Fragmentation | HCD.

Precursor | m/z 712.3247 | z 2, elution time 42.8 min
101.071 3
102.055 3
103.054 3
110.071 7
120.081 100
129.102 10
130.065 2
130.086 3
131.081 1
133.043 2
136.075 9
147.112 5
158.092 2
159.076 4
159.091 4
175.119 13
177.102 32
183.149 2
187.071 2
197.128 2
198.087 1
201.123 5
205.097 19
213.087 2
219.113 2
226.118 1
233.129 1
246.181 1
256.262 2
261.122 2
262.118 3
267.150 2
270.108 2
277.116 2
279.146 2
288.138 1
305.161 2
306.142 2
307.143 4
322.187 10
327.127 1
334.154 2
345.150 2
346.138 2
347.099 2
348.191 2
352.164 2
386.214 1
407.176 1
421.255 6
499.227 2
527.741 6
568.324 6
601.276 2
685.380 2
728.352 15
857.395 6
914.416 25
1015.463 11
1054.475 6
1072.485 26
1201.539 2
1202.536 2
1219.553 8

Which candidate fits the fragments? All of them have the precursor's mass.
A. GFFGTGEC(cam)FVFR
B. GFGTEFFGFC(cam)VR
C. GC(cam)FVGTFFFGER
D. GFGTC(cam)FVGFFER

Option A: GFFGTGEC(cam)FVFR.

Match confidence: high
Annotated peaks: {"120.081": "imm. F", "177.102": "a2+", "1072.485": "y9+", "914.416": "y7+", "205.097": "b2+", "728.352": "y5+", "175.119": "y1+", "1015.463": "y8+", "322.187": "y2+", "1219.553": "y10+", "568.324": "y4+", "527.741": "y9-H2O++", "857.395": "y6+", "421.255": "y3+", "1054.475": "y9-H2O+", "159.076": "int GT", "102.055": "imm. E", "306.142": "int FGT", "1202.536": "y10-NH3+", "352.164": "b3+", "334.154": "b3-H2O+", "1201.539": "y10-H2O+", "499.227": "y8-H2O++", "187.071": "int GE", "305.161": "y2-NH3+", "601.276": "y10-H2O++", "158.092": "y1-NH3+", "133.043": "imm. C(cam)", "347.099": "int GEC(cam)", "131.081": "int GT-CO", "407.176": "int C(cam)FV"}